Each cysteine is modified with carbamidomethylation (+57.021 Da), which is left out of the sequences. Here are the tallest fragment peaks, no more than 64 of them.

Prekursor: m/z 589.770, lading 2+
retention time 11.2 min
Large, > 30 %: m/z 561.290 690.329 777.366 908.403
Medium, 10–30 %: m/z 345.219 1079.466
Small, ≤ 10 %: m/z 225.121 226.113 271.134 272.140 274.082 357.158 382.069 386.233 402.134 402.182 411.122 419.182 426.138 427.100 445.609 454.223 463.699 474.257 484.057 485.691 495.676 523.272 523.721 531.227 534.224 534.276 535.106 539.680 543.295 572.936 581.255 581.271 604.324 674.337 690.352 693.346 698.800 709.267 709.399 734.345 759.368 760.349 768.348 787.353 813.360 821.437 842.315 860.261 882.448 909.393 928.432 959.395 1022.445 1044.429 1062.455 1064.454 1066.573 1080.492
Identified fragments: 345.219 = y3 +LGR, 474.257 = y4 +E, 561.290 = y5 +S, 690.329 = y6 +E, 777.366 = y7 +S, 908.403 = y8 +M, 1022.445 = y9 +N, 1079.466 = y10 +G, 271.134 = b3 +VGN, 402.182 = b4 +M, 272.140 = y5-H2O++, 760.349 = y7-NH3, 1062.455 = y10-NH3, 531.227 = y10-H2O++, 581.255 = p-NH3++
Rank 1: VGNMSESELGR
Estimated confidence: 99%
Other candidates: n/a
Mods: none
Chemical formula: C46H79N15O19S
Calculated monoisotopic mass: 1177.5397 Da
Share of listed intensity explained: 57%
Bond coverage: 8 of 10
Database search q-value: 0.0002
Precursor neutral mass: 1177.525 Da

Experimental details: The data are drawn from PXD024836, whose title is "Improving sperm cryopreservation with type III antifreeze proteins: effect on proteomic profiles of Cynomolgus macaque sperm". Experimental condition: organism: Macaca fascicularis; material: sperm. Peptides were produced with trypsin as the protease. The data come from timsTOF Pro.